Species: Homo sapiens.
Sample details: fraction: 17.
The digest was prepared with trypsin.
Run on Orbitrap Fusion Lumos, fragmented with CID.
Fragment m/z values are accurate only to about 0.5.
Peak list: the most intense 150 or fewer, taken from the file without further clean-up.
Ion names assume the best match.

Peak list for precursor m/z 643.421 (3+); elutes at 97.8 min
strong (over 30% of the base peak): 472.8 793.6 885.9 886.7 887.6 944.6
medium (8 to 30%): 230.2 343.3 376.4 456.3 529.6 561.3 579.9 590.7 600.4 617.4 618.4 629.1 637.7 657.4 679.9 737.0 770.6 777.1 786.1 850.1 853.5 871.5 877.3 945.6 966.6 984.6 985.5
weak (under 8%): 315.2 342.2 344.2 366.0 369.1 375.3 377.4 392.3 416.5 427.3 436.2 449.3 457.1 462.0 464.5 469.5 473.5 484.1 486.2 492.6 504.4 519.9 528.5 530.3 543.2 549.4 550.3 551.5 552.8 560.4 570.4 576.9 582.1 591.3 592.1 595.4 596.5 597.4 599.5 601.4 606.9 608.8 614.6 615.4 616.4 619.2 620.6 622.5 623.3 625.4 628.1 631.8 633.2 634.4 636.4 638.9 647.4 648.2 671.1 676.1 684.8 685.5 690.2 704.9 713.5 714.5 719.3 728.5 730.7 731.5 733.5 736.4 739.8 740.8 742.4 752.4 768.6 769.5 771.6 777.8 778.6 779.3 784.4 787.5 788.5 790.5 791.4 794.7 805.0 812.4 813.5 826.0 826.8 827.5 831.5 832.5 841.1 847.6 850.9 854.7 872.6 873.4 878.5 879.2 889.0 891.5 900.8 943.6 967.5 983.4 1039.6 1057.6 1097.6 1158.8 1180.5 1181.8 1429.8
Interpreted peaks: y1 +K(tmt) (376.4) | y3 +NK(tmt) (847.6) | y4 +P (944.6) | y4 2+ (472.8) | y5 +L (1057.6) | y5 2+ (529.6) | y6 +T (1158.8) | y6 2+ (579.9) | y7 2+ +L (636.4) | y8 2+ +S (679.9) | y9 2+ +N (737.0) | y10 2+ +L (793.6) | b1 +(tmt)-I (343.3) | b2 +L (456.3) | b3 +N (570.4) | b4 +S (657.4) | b5 +L (770.6) | b6 +T (871.5) | b6 2+ (436.2) | b7 +L (984.6) | b10 2+ +PNK(tmt) (777.1) | b6-H2O (853.5) | b7-H2O (966.6) | precursor-H2O 3+ (637.7) | y1 iso1 (377.4) | b5 iso1 (771.6) | b6-H2O iso1 (854.7) | b6 iso1 (872.6) | y4 iso1 (945.6) | b7-H2O iso1 (967.5) | b7 iso1 (985.5)
Top hit: (tmt)-ILNSLTLPNK(tmt)K(tmt)
Confidence in the match: 99%
Also possible: none in contention
PTMs: a TMT 6/10/11-plex tag on the N-terminus, a TMT 6/10/11-plex tag on K10 and a TMT 6/10/11-plex tag on K11; Chemical formula: C80[13C]12H161N18[15N]3O22; Monoisotopic mass: 1927.2439 Da; Backbone bonds with an ion: 9 of 10; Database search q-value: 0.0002; Neutral mass: 1927.241 Da; Order not shown by the fragments: N9-K10